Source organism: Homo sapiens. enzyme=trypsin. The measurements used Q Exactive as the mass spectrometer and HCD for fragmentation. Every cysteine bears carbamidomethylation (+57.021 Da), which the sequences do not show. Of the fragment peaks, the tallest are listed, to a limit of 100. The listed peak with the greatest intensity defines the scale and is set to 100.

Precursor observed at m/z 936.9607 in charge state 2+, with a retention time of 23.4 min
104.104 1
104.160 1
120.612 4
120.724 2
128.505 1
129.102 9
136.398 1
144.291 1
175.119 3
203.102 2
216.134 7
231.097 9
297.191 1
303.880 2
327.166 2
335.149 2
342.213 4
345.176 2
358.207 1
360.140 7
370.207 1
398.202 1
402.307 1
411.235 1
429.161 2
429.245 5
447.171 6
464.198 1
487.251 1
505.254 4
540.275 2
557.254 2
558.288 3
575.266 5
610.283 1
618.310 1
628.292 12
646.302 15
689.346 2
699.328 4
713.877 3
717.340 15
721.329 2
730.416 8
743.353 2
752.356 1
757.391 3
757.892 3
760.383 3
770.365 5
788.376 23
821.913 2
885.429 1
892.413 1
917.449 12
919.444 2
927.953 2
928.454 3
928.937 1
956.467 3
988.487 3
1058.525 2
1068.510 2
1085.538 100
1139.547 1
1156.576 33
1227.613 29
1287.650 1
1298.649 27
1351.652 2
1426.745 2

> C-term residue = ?
Arginine (R)

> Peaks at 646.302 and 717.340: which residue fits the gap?
The separation is 71.038, consistent with alanine (A) at residue mass 71.037.

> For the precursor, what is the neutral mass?
M = (m/z − 1.00728) × 2 = 1871.907 Da.

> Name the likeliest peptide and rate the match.
TEESKAAAPAPVSEAVCR
Reliability: very high

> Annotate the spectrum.
175.119 y1+ | 203.102 a2+ | 216.134 SK internal | 231.097 b2+ | 327.166 ESK-H2O internal | 335.149 y2+ | 342.213 KAAA internal | 345.176 ESK internal | 358.207 SKAA internal | 360.140 b3+ | 429.161 b4-H2O+ | 447.171 b4+ | 505.254 y4+ | 557.254 b5-H2O+ | 575.266 b5+ | 618.310 a6+ | 628.292 b6-H2O+ | 646.302 b6+ | 689.346 a7+ | 699.328 b7-H2O+ | 713.877 y14++ | 717.340 b7+ | 721.329 y6+ | 757.391 y15++ | 757.892 y15++ isotope | 760.383 a8+ | 770.365 b8-H2O+ | 788.376 b8+ | 821.913 y16++ | 885.429 b9+ | 917.449 y8+ | 927.953 prec-H2O++ | 928.454 prec-H2O++ isotope | 956.467 b10+ | 988.487 y9+ | 1068.510 y10-NH3+ | 1085.538 y10+ | 1139.547 y11-NH3+ | 1156.576 y11+ | 1227.613 y12+ | 1298.649 y13+ | 1426.745 y14+

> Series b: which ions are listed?
b2, b3, b4, b5, b6, b7, b8, b9 and b10.